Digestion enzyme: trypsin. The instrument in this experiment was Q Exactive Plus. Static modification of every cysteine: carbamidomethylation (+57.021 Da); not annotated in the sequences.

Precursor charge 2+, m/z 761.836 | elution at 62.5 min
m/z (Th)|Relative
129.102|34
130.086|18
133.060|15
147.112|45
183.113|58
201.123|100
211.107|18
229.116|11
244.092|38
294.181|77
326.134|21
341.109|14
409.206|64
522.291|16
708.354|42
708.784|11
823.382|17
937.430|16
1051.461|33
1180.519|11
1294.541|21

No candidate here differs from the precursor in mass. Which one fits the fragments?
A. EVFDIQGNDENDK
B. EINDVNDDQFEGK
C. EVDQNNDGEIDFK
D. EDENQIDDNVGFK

C, which is EVDQNNDGEIDFK. Matched b and y ions per candidate: 3 for A, 2 for B, 10 for C and 2 for D.

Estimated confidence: almost certain, 99%
Fragment ions:
| m/z | ion |
|---|---|
| 201.123 | a2 |
| 294.181 | y2 |
| 409.206 | y3 |
| 147.112 | y1 |
| 708.354 | y6 |
| 244.092 | internal-DQ |
| 129.102 | y1-H2O |
| 1051.461 | y9 |
| 326.134 | b3-H2O |
| 1294.541 | y11 |
| 130.086 | y1-NH3 |
| 211.107 | b2-H2O |
| 823.382 | y7 |
| 937.430 | y8 |
| 522.291 | y4 |
| 229.116 | b2 |